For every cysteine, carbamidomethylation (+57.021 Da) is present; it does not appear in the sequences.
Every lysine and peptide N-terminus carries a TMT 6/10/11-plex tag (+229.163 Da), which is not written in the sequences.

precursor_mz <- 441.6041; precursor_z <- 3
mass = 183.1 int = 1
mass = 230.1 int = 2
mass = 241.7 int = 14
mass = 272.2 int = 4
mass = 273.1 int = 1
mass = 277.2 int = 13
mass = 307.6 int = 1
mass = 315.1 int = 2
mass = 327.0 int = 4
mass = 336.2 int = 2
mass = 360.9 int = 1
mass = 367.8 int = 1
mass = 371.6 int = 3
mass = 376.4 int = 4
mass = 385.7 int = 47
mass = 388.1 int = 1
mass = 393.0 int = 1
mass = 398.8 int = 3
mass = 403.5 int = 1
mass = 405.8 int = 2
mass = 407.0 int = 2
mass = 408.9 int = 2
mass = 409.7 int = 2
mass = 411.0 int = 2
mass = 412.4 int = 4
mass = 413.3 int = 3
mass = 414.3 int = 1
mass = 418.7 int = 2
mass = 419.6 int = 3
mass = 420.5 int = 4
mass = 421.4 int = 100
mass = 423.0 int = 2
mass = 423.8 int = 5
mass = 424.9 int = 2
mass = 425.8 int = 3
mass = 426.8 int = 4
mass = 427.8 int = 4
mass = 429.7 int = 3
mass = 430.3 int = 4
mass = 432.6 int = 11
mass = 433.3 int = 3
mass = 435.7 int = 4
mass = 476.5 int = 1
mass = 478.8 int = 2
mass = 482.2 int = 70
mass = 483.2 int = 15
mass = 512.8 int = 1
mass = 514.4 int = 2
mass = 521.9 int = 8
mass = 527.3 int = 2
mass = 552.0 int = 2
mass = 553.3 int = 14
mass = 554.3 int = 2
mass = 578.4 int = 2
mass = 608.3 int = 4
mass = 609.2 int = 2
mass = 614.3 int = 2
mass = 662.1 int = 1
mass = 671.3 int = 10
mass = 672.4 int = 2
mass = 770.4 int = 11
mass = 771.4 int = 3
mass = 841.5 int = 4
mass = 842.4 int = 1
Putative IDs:
  PSLSGVAPLPR (0.99)
PTMs: only the fixed ones | Chemical formula: C57[13C]4H104N15[15N]O16 | Error: -1.2 ppm
Peak assignments: y(4)^2 = 241.7, y(2) = 272.2, y(5)^2 = 277.2, b(6)^2 = 385.7, y(8)^2 = 398.8, b(7)^2 = 421.4, y(4) = 482.2, y(4) iso1 = 483.2, b(3) = 527.3, y(5) = 553.3, y(5) iso1 = 554.3, b(5) = 671.3, b(5) iso1 = 672.4, b(6) = 770.4, b(6) iso1 = 771.4, b(7) = 841.5, b(7) iso1 = 842.4

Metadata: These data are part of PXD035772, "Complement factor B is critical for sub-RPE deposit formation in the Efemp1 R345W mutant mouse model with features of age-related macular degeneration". The sample material stems from Mus musculus. Enzyme used for proteolysis: trypsin. Note that the data were acquired on Orbitrap Fusion Lumos with CID fragmentation. MS2 resolution: low (0.5 m/z tolerance).